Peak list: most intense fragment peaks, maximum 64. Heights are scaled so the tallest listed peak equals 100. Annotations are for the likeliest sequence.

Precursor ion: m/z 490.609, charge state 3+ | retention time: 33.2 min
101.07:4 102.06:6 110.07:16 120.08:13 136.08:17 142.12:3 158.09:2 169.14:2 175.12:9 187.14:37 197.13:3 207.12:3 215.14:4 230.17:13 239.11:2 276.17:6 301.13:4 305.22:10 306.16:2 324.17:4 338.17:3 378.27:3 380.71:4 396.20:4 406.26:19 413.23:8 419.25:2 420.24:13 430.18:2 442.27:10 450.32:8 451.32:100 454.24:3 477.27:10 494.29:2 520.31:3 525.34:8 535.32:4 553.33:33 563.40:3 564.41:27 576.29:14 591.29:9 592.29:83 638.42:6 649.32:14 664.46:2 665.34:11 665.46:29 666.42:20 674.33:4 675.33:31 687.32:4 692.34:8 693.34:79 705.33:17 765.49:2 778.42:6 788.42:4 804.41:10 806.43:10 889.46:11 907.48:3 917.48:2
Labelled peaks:
y1 175.12
y2 276.17
y3 413.23
y3++ 207.12
y4 576.29
y5 705.33
y6 804.41
y7 917.48
b1 406.26
b2 553.33
b3 666.42
b4 765.49
y1-NH3 158.09
y3-NH3 396.20
y5-H2O 687.32
b2-H2O 535.32
a1 378.27
a2 525.34
a3 638.42
internal EYH 430.18
imm. E 102.06
imm. H 110.07
imm. F 120.08
imm. Y 136.08
intact tag 305.22
Best match: [TMTpro]-TFLVEYHTR - secure, 99%
Share of listed intensity explained: 29% | Bond coverage: 8 of 8 | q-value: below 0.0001 | Species: Mus musculus | Residues whose order the peaks leave open: none

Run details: The origin of the sample is Mus musculus. Sample conditions: material: medial prefrontal cortex. Proteolysis was carried out with trypsin. The mass spectrometer was Orbitrap Fusion Lumos.